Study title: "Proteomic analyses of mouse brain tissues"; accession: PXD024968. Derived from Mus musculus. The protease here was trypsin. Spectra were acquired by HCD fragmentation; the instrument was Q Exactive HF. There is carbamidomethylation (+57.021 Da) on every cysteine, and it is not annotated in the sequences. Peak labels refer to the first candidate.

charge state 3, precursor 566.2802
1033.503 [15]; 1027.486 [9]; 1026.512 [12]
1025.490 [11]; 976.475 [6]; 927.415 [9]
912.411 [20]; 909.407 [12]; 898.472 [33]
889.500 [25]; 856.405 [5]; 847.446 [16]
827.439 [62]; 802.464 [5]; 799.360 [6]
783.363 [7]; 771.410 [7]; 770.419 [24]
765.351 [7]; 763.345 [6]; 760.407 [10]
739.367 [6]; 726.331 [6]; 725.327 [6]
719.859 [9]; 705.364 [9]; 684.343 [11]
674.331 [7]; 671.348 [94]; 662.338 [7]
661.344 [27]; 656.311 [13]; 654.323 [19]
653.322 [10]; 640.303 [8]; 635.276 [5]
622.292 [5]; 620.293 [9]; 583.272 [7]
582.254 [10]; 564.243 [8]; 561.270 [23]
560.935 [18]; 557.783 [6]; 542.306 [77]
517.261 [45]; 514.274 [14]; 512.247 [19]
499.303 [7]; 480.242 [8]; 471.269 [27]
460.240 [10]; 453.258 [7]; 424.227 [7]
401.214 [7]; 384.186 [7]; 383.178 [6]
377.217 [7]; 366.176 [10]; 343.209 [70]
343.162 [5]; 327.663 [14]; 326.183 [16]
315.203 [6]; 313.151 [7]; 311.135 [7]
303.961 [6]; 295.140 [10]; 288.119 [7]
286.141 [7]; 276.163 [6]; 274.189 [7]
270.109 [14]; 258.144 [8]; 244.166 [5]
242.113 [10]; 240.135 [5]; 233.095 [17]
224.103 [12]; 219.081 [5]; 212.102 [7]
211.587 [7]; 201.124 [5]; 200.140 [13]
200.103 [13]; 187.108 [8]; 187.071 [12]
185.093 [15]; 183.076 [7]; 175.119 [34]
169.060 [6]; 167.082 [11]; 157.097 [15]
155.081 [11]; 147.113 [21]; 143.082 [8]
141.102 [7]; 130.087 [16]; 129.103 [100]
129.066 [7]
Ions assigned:
169.060 b2-H2O
175.119 y1
187.071 b2
212.102 int. PGG
270.109 b3-H2O
286.141 int. GVE
288.119 b3
313.151 int. GTPG
326.183 y3-NH3
327.663 y6-NH3++
343.209 y3
384.186 int. PGGTA
453.258 y4-H2O
471.269 y4
512.247 int. PGGTAQ
542.306 y5
582.254 b7-H2O
654.323 y6-NH3
671.348 y6
705.364 y15++
770.419 y7
799.360 b9
827.439 y8
898.472 y9
909.407 b11-H2O
927.415 b11
ID: EGTPGGTAQAGVEAQPAR [99%]
Mods: none
Precursor mass error: +0.7 ppm
Explained intensity: 42%
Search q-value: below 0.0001
Protein's organism: Mus musculus